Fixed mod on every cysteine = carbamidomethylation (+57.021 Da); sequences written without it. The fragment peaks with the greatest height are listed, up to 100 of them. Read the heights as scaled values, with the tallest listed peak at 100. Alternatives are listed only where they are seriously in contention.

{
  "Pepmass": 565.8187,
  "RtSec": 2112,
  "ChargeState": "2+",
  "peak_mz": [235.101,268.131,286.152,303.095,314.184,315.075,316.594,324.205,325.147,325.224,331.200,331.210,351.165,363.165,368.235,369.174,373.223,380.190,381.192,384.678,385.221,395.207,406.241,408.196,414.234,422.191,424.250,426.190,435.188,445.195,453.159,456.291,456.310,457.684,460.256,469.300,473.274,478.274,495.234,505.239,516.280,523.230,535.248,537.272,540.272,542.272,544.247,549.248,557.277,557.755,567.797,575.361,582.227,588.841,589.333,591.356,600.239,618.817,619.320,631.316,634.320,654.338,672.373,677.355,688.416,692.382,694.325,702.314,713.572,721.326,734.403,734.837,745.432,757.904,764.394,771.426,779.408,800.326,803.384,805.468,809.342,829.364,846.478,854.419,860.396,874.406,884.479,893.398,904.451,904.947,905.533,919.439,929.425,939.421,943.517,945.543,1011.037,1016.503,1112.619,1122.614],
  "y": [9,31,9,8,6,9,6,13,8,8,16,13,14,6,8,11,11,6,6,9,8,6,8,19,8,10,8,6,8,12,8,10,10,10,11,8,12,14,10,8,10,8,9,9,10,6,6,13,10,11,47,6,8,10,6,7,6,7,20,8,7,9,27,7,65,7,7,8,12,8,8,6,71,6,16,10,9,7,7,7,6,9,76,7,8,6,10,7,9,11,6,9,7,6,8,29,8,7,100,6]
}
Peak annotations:
| m/z | ion |
|---|---|
| 268.131 | b3-NH3 |
| 314.184 | y3-NH3 |
| 331.210 | y3 |
| 369.174 | b4-NH3 |
| 373.223 | y7++ |
| 426.190 | b5-NH3 |
| 473.274 | y9++ |
| 478.274 | y4 |
| 540.272 | b6 |
| 591.356 | y5 |
| 688.416 | y6 |
| 745.432 | y7 |
| 846.478 | y8 |
| 945.543 | y9 |
Best hit: QGVTGPLFVGR
Conf.: 0.99
Not ruled out: nothing close
Modifications: none | Chemical formula: C51H83N15O14 | Precursor mass error: -1.4 ppm | Bond coverage: 7 of 10 | Observed mass: 1129.623 Da | Peptide ends: one end was not made by the enzyme | Order not shown by the fragments: Q1-G2, V9-R11

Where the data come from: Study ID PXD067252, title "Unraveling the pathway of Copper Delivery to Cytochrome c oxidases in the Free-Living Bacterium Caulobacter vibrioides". The sample was prepared from Caulobacter vibrioides NA1000. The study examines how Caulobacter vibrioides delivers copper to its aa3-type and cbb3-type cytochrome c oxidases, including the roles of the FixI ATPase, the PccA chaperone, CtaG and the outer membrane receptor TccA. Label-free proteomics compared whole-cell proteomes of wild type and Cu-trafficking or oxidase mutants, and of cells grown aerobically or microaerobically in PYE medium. Sample conditions: strain: NA1000; material: whole cells. Digestion of the proteins employed trypsin. Tandem mass spectra were obtained on timsTOF Pro.